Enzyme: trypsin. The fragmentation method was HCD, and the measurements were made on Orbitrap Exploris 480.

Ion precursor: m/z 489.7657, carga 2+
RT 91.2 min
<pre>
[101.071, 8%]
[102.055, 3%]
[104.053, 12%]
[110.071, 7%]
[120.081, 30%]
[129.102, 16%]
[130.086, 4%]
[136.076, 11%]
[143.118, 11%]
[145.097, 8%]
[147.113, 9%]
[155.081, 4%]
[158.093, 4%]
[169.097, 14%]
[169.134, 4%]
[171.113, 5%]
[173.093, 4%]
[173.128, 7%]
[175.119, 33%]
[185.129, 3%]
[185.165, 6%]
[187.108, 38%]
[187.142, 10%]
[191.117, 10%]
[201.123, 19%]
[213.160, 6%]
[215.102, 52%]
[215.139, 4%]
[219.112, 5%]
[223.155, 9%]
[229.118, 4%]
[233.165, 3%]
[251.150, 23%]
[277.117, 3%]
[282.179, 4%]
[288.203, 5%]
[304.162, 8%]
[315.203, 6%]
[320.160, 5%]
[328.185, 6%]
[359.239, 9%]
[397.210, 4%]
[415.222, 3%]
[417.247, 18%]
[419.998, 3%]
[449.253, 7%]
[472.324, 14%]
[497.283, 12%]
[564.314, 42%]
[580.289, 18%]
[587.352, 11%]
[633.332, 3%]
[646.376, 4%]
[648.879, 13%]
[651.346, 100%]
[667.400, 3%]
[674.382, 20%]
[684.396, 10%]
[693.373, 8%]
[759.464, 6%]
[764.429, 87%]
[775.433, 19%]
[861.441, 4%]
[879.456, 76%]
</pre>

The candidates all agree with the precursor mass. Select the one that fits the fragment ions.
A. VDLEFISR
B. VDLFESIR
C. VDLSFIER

The answer is C, VDLSFIER.

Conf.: 99%
Peak identities:
Imm-E: 102.055
Imm-F: 120.081
y1-NH3: 158.093
internal LS-CO: 173.128
y1: 175.119
a2: 187.108
internal LS: 201.123
b2: 215.102
internal DL: 229.118
y2: 304.162
b3: 328.185
b4-H2O: 397.210
b4: 415.222
y3: 417.247
y4: 564.314
y5-H2O: 633.332
y5: 651.346
y6: 764.429
y7-H2O: 861.441
y7: 879.456
Probably co-isolated: HLPTMLTSDLALR (3+, m/z 489.94): b2 251.150, y2 288.203, y3 359.239, b4 449.253, y4 472.324, b5 580.289, y5 587.352, y6 674.382, b6 693.373, y7 775.433